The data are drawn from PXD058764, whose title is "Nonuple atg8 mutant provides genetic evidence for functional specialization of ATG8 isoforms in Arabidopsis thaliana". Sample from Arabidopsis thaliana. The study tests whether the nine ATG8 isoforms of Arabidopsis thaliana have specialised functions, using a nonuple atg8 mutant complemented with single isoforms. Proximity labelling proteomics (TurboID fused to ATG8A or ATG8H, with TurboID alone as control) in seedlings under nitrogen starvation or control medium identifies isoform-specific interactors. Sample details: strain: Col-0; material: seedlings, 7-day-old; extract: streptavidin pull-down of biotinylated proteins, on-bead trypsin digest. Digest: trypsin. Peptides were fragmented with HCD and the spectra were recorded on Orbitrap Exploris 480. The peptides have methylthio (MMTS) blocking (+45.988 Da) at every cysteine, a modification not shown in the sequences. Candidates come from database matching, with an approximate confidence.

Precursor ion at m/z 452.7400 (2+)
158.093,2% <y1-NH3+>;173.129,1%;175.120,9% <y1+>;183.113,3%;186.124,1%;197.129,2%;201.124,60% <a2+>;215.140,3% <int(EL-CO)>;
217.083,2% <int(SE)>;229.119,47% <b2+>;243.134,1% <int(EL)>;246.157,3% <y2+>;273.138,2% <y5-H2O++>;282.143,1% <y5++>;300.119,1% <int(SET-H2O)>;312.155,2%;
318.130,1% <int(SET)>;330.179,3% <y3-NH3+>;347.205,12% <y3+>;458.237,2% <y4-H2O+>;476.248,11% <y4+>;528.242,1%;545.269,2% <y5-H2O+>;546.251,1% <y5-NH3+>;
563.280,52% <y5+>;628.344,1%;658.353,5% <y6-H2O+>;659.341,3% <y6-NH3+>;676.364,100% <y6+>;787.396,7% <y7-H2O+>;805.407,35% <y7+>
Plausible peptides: {"VELSETAR": "99%"}
PTMs: none; Elemental formula: C37H65N11O15; Calculated mass: 903.4662 Da; Matched intensity: 97%; Bond coverage: 7 of 7; Observed mass: 903.465 Da